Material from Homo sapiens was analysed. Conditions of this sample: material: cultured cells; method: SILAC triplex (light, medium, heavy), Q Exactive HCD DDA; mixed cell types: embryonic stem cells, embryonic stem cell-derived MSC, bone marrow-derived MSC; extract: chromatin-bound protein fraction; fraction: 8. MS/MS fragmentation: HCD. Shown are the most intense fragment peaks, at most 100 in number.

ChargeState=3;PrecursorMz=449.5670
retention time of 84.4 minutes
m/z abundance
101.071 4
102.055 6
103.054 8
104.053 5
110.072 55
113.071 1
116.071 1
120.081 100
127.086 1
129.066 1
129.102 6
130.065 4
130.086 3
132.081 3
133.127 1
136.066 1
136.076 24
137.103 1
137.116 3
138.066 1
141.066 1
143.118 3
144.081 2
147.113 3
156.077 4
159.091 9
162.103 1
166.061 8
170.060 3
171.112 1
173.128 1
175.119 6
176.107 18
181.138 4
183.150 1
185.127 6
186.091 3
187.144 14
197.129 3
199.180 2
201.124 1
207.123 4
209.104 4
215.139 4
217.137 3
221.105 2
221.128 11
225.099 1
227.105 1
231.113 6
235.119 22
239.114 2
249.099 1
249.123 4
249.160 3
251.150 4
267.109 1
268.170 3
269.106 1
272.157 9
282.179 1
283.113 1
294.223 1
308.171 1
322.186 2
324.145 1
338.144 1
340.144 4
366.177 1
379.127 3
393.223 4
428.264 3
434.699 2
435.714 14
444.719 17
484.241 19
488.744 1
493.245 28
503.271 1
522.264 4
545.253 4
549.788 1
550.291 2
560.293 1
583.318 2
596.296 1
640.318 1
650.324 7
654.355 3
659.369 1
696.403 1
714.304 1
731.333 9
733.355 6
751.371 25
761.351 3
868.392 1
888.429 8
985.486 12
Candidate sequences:
1. FTIPHTQEAFR	high, 99%
Monoisotopic mass: 1345.6779 Da; Precursor error: +1.0 ppm; Share of listed intensity explained: 63%; From protein: Tyrosine-protein kinase BAZ1B (BAZ1B, Q9UIG0); Position in protein: 23-33; Neutral mass: 1345.679 Da; Residues the ladder does not order: F1-T2
Fragment ions:
| m/z | ion |
|---|---|
| 175.119 | y1+ |
| 322.186 | y2+ |
| 393.223 | y3+ |
| 522.264 | y4+ |
| 650.324 | y5+ |
| 751.371 | y6+ |
| 888.429 | y7+ |
| 444.719 | y7++ |
| 985.486 | y8+ |
| 493.245 | y8++ |
| 549.788 | y9++ |
| 249.123 | b2+ |
| 733.355 | y6-H2O+ |
| 435.714 | y7-H2O++ |
| 484.241 | y8-H2O++ |
| 231.113 | b2-H2O+ |
| 221.128 | a2+ |
| 187.144 | TI-CO internal |
| 197.129 | TI-H2O internal |
| 207.123 | PH-CO internal |
| 215.139 | TI internal |
| 235.119 | PH internal |
| 239.114 | HT internal |
| 101.071 | Q immonium |
| 102.055 | E immonium |
| 110.072 | H immonium |
| 120.081 | F immonium |
| 550.291 | y9++ M+1 |